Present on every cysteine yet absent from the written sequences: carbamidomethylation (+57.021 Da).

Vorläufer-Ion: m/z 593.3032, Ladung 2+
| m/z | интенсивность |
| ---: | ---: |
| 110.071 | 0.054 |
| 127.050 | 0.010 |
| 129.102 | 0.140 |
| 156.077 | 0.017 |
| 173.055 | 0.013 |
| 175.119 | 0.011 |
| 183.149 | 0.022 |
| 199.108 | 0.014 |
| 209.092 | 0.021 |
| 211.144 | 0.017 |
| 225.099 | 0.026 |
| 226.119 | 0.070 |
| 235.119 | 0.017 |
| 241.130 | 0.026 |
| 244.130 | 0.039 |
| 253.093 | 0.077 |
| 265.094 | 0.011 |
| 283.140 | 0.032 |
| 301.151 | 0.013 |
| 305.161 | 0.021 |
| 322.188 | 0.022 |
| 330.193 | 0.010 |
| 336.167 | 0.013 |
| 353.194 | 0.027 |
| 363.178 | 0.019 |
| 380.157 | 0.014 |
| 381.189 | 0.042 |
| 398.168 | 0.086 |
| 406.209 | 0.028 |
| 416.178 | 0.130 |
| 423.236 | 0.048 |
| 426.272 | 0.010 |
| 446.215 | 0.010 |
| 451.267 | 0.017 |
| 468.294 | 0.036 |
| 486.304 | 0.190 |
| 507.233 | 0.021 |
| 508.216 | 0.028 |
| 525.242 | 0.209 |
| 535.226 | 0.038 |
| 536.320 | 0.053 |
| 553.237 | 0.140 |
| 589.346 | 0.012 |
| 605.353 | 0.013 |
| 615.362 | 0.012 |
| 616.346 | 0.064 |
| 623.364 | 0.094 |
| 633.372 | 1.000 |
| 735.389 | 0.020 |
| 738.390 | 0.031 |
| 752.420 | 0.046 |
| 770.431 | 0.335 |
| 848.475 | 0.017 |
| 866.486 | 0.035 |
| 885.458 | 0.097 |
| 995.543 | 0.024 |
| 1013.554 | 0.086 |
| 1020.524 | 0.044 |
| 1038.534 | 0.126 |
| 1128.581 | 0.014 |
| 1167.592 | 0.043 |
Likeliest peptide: GDKDHPITRF
Probability correct: 99%
Modified residues: none; Chemical formula: C52H80N16O16; Calculated monoisotopic mass: 1184.5938 Da; Precursor error: -1.7 ppm; Cleavages seen: 9 of 9; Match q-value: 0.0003; Measured neutral mass: 1184.592 Da; Residues whose order the peaks leave open: none
Matched peaks:
110.071  Imm-H
173.055  b2
183.149  internal PI-CO
211.144  internal PI
225.099  internal DH-CO
235.119  internal HP
244.130  internal DK
253.093  internal DH
283.140  b3-H2O
301.151  b3
305.161  y2-NH3
322.188  y2
381.189  internal KDH
398.168  b4-H2O
406.209  y3-NH3
416.178  b4
423.236  y3
468.294  internal PITR
525.242  a5
535.226  b5-H2O
536.320  y4
553.237  b5
615.362  y5-H2O
616.346  y5-NH3
633.372  y5
752.420  y6-H2O
770.431  y6
885.458  y7
995.543  y8-H2O
1013.554  y8
1020.524  b9
1128.581  y9

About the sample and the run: Organism(s): Caenorhabditis elegans. Sample conditions: strain: syp-4::ha(ie29); gfp::cosa-1(meIs8); genotype: HA-tagged SYP-4, GFP-tagged COSA-1; material: meiotic nuclei from germline; time: young adult (48 hours after L1); medium: peptone-enriched nematode growth medium with E. coli OP50; treatment: bait: anti-HA antibody (SYP-4::HA); extract: anti-HA immunoprecipitation, in-gel digestion. The peptides come from proteins digested with chymotrypsin.